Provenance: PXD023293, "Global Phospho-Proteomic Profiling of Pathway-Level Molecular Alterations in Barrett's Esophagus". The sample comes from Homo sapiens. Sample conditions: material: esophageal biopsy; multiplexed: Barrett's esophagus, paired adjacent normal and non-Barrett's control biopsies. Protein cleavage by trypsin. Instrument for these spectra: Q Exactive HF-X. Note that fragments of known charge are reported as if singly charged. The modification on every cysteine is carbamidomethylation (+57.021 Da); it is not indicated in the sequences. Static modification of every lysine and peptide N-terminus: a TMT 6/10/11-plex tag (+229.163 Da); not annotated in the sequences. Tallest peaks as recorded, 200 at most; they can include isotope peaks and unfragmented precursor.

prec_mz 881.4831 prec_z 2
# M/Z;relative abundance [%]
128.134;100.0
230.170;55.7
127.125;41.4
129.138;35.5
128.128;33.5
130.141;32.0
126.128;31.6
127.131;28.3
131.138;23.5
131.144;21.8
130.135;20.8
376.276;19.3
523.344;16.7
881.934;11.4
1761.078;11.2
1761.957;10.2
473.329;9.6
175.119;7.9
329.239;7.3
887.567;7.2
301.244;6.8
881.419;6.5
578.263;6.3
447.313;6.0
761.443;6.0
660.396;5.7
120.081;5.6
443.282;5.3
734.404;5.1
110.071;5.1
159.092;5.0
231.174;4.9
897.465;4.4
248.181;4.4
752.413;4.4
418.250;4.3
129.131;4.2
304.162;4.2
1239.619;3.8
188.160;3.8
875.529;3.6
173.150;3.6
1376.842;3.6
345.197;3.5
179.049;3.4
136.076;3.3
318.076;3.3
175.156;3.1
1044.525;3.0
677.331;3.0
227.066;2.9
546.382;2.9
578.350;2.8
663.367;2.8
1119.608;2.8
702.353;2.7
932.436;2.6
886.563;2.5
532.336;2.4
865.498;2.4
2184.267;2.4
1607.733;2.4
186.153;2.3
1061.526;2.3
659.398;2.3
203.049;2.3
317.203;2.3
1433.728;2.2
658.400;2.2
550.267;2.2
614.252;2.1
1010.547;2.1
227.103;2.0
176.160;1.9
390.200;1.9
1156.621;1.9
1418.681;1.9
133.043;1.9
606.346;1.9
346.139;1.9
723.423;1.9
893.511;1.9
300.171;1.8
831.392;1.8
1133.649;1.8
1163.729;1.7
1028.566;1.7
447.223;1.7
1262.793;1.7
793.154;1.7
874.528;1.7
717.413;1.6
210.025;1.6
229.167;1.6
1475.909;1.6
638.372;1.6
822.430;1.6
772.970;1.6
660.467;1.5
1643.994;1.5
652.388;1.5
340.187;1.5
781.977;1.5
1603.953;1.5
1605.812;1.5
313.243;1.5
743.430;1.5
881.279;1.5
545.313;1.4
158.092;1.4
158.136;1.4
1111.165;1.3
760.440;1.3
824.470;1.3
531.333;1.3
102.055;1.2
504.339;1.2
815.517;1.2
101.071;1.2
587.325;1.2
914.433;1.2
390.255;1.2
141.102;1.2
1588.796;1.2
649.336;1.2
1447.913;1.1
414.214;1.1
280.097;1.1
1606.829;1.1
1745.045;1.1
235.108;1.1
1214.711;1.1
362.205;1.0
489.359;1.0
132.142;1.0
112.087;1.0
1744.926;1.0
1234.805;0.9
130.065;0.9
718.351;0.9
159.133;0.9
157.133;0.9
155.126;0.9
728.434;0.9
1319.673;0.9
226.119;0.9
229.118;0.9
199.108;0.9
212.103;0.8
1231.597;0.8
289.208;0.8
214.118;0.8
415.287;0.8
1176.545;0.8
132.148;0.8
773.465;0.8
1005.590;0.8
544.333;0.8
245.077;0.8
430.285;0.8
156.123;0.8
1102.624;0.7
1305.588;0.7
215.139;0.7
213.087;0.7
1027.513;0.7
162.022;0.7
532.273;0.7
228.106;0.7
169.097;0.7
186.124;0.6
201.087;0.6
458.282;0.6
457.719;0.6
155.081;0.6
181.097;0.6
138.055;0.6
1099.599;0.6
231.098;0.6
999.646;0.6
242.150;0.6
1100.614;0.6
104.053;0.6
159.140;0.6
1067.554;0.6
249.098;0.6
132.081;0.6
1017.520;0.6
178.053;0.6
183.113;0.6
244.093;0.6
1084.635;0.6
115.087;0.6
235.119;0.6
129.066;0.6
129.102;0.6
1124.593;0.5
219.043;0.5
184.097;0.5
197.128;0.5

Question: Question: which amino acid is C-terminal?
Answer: K (lysine).

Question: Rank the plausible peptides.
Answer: VNYGAYINDFK
Certainty: very strong

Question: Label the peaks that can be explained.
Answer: 120.081 is F immonium; 126.128 is reporter; 127.125 is reporter; 127.131 is reporter; 128.128 is reporter; 128.134 is reporter; 129.131 is reporter; 129.138 is reporter; 130.135 is reporter; 130.141 is reporter; 131.138 is reporter; 131.144 is reporter; 132.142 is reporter isotope; 132.148 is reporter isotope; 136.076 is Y immonium; 230.170 is intact tag; 231.174 is intact tag isotope; 301.244 is a1; 329.239 is b1; 376.276 is y1; 415.287 is a2; 443.282 is b2; 523.344 is y2; 578.350 is a3; 606.346 is b3; 638.372 is y3; 663.367 is b4; 734.404 is b5; 752.413 is y4; 865.498 is y5; 897.465 is b6; 1010.547 is b7; 1028.566 is y6; 1099.599 is y7; 1124.593 is b8; 1156.621 is y8; 1239.619 is b9; 1319.673 is y9; 1433.728 is y10; 1761.957 is precursor

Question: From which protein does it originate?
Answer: Beta-galactosidase (GLB1, P16278), residues 483 to 493.